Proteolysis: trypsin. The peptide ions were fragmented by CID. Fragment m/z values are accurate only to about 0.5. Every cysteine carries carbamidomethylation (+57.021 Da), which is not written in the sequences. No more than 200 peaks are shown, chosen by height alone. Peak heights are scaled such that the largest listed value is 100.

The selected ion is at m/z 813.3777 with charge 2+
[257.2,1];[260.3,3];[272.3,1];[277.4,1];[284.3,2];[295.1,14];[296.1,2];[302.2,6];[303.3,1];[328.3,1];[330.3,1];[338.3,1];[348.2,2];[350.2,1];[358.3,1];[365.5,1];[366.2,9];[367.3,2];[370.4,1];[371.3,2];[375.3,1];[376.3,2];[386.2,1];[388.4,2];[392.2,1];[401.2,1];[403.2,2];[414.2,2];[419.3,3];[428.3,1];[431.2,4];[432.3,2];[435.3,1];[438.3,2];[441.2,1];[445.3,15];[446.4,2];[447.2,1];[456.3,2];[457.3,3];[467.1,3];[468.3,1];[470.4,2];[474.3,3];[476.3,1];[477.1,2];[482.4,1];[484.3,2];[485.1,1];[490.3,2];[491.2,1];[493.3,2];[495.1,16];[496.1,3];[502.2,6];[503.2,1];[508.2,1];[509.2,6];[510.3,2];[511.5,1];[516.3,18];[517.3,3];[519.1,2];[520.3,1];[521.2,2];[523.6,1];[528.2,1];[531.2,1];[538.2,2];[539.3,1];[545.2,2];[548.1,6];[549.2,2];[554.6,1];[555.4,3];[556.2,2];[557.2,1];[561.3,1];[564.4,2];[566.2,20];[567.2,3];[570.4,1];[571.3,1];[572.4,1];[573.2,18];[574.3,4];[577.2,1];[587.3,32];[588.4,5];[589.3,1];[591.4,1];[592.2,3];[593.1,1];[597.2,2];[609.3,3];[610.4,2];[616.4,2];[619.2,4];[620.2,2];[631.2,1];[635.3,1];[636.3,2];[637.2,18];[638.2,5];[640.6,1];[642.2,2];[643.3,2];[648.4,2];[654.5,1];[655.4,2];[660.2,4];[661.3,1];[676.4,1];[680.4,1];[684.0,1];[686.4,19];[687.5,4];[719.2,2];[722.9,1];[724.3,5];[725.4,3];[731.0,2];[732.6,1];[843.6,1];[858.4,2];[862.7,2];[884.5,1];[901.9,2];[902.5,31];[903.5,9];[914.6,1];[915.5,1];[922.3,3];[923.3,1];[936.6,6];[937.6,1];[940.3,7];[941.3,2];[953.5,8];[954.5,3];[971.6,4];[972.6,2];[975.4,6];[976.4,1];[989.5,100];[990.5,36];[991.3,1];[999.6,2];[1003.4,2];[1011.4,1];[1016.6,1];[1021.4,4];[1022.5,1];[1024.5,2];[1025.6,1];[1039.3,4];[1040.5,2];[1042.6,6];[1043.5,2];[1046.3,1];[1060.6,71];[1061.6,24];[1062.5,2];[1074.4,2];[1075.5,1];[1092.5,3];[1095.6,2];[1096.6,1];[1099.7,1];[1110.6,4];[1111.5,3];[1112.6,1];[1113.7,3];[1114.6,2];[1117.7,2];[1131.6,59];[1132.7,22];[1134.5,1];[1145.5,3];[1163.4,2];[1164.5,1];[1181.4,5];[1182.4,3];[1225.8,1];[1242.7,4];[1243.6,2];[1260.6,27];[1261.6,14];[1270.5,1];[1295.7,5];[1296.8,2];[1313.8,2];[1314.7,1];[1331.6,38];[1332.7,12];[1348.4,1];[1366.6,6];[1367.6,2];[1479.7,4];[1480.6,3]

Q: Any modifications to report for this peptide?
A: Yes, it has oxidation on M1 and oxidation on M2.

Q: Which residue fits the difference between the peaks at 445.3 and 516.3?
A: The spacing of 71.0 matches alanine (A), whose residue mass is 71.0.

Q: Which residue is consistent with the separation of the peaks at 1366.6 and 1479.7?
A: The difference is 113.1, which corresponds to leucine or isoleucine (L/I), residue mass 113.1.

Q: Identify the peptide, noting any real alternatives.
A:
* M[Oxidation]M[Oxidation]AEAASTDVAAGQIK	high, 99%

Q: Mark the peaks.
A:
m/z 989.5: y10
m/z 1060.6: y11
m/z 1131.6: y12
m/z 1331.6: y14
m/z 990.5: y10 iso1
m/z 587.3: y6
m/z 902.5: y9
m/z 1260.6: y13
m/z 1061.6: y11 iso1
m/z 1132.7: y12 iso1
m/z 566.2: b5
m/z 686.4: y7
m/z 637.2: b6
m/z 516.3: y5
m/z 495.1: b4
m/z 445.3: y4
m/z 295.1: b2
m/z 1261.6: y13 iso1
m/z 1332.7: y14 iso1
m/z 903.5: y9 iso1
m/z 366.2: b3
m/z 940.3: b9
m/z 1366.6: b14
m/z 1042.6: y11-H2O
m/z 638.2: b6 iso1
m/z 1181.4: b12
m/z 588.4: y6 iso1
m/z 724.3: b7
m/z 619.2: b6-H2O
m/z 1039.3: b10
m/z 1242.7: y13-H2O
m/z 1110.6: b11
m/z 687.5: y7 iso1
m/z 1479.7: b15
m/z 1021.4: b10-H2O
m/z 971.6: y10-H2O
m/z 260.3: y2
m/z 467.1: a4
m/z 517.3: y5 iso1
m/z 496.1: b4 iso1
m/z 1480.6: b15 iso1
m/z 609.3: a6
m/z 1113.7: y12-H2O
m/z 567.2: b5 iso1
m/z 1182.4: b12 iso1
m/z 922.3: b9-H2O
m/z 1111.5: b11 iso1
m/z 725.4: b7 iso1
m/z 446.4: y4 iso1
m/z 538.2: a5
m/z 477.1: b4-H2O
m/z 941.3: b9 iso1
m/z 371.3: y3-NH3
m/z 367.3: b3 iso1
m/z 972.6: y10-H2O iso1
m/z 348.2: b3-H2O
m/z 1163.4: b12-H2O
m/z 1367.6: b14 iso1
m/z 620.2: b6-H2O iso1
m/z 1040.5: b10 iso1
m/z 1022.5: b10-H2O iso1
m/z 1164.5: b12-H2O iso1
m/z 923.3: b9-H2O iso1